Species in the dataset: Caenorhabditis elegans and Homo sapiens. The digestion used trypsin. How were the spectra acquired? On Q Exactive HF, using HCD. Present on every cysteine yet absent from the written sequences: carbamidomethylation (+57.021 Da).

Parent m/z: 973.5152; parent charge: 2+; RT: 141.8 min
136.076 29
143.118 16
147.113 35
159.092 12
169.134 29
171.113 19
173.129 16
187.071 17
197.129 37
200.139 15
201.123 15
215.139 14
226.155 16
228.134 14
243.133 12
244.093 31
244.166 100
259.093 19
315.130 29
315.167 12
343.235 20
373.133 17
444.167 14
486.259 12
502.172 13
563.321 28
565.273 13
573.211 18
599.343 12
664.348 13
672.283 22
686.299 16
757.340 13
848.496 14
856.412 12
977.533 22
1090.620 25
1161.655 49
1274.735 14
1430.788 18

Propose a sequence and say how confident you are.
#1 VAGGEEEIAIETAIGYVPK (0.99)

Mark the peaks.
147.113: y1 | 244.166: y2 | 343.235: y3 | 563.321: y5 | 848.496: y8 | 977.533: y9 | 1090.620: y10 | 1161.655: y11 | 1274.735: y12 | 171.113: b2 | 228.134: b3 | 672.283: b7 | 856.412: b9 | 226.155: y2-H2O | 143.118: a2 | 200.139: a3 | 169.134: VP-CO internal | 187.071: GE internal | 197.129: VP internal | 215.139: EI-CO internal | 243.133: EI internal | 244.093: GGE internal | 259.093: EE internal | 315.130: AGGE internal | 373.133: GGEE internal | 136.076: imm. Y

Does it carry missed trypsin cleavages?
None present.

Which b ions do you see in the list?
b2, b3, b7 and b9.